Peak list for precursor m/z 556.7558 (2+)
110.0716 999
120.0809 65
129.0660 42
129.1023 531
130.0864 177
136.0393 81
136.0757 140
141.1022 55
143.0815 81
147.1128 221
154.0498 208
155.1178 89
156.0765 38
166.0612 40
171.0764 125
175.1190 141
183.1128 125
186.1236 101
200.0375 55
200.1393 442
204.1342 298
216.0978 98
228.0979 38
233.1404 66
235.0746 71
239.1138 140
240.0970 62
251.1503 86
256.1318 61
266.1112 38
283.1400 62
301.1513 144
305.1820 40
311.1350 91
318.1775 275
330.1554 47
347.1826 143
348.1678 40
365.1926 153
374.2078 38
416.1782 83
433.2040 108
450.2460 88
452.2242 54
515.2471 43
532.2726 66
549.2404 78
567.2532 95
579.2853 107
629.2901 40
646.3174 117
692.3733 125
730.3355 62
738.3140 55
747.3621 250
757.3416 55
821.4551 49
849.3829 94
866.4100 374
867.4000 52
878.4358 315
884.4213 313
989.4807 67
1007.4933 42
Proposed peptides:
- SM(+15.99)GELEFQR 90%
Mods: oxidation on M2 | Elemental formula: C46H73N13O17S | Theoretical neutral mass: 1111.4968 Da | Mass error: +0.2 ppm | Matched intensity: 13% | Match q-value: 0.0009 | Measured neutral mass: 1111.497 Da | Order not fixed by the main ion series: S1-M2, G3-E4, F7-Q8
Assigned peaks: y1 175.1190; y3 450.2460; y4 579.2853; y5 692.3733; y7 878.4358; b2 235.0746; b2-CH4SO 171.0764; b3-CH4SO 228.0979; immonium F 120.0809

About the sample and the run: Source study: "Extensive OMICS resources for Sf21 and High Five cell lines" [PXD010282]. The study's record names Spodoptera frugiperda and Trichoplusia ni. Experimental condition: strain: Sf21; material: cells; extract: tryptic peptides, high pH reversed-phase prefractionated; method: MaxQuant Andromeda peak list, HCD FTMS. Digestion of the proteins employed trypsin. Where isotope peaks gave a fragment's charge, it was converted to its singly charged m/z.